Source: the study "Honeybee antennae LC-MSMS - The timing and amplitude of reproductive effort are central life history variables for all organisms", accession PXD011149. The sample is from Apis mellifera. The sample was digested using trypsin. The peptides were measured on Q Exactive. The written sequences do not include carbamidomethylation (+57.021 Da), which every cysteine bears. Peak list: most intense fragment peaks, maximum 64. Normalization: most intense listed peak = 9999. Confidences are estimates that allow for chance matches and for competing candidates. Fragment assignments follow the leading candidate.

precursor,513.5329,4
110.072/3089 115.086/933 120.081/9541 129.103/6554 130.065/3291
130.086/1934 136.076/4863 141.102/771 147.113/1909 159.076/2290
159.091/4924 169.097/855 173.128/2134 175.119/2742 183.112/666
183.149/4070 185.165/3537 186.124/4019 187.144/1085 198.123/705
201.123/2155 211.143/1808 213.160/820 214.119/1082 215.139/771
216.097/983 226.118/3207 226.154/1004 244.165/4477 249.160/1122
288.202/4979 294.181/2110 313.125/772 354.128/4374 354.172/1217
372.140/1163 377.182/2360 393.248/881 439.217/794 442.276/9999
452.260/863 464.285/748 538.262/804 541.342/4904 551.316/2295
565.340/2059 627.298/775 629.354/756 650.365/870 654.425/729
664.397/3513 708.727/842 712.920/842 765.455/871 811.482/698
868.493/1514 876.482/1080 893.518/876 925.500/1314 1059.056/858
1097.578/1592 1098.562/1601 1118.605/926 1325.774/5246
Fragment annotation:
  147.11 y1 +K
  244.17 y2 +P
  452.26 y4 +AH
  565.34 y5 +L
  765.46 y7 +SI
  893.52 y8 +Q
  214.12 b2 +NV
  377.18 b3 +Y
  129.10 y1-H2O
  130.09 y1-NH3
  226.15 y2-H2O
  876.48 y8-NH3
  186.12 a2
  110.07 immonium H
  136.08 immonium Y
  159.09 immonium W
Sequence: NVYIGSWLPQQSILAHPK (prob. 90%)
Chemical formula: C96H147N25O25 | Error: +1.2 ppm | Bonds covered: 8 of 17 | From protein: UDP-glucuronosyltransferase 1-3 (LOC413043, A0A7M7MKM0) | Organism: Apis mellifera | Observed mass: 2050.102 Da